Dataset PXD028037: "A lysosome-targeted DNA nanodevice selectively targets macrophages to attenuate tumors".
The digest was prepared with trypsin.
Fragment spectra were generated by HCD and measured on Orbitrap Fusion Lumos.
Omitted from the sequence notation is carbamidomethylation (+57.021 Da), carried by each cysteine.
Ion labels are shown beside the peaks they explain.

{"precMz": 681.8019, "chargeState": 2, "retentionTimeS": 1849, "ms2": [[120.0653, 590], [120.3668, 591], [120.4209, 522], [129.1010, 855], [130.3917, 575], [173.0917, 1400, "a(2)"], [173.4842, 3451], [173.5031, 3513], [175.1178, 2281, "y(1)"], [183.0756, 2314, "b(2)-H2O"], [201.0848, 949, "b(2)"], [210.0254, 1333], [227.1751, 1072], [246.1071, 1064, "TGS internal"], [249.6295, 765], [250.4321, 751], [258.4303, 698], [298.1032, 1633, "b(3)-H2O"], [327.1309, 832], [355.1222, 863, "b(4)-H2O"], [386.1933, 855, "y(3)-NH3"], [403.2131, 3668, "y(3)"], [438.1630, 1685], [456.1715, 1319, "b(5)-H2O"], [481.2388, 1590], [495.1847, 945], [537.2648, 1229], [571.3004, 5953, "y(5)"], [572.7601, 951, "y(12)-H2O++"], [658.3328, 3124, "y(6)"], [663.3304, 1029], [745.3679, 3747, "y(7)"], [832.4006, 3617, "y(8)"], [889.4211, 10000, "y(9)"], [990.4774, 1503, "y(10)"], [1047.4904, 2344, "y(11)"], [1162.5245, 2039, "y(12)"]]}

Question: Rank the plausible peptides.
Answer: EADGTGSSSPAPMR
Estimated confidence: 0.99

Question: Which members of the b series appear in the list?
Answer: b2.

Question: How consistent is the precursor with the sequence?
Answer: Computed m/z 681.8013, giving +0.8 ppm error.

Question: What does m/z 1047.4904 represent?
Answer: The annotation at m/z 1047.4904 is y(11), which stands for the last 11 residues (GTGSSSPAPMR), charge 1+.

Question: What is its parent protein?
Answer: Coiled-coil domain-containing protein 88B (Ccdc88b, Q4QRL3), residues 1367 to 1380.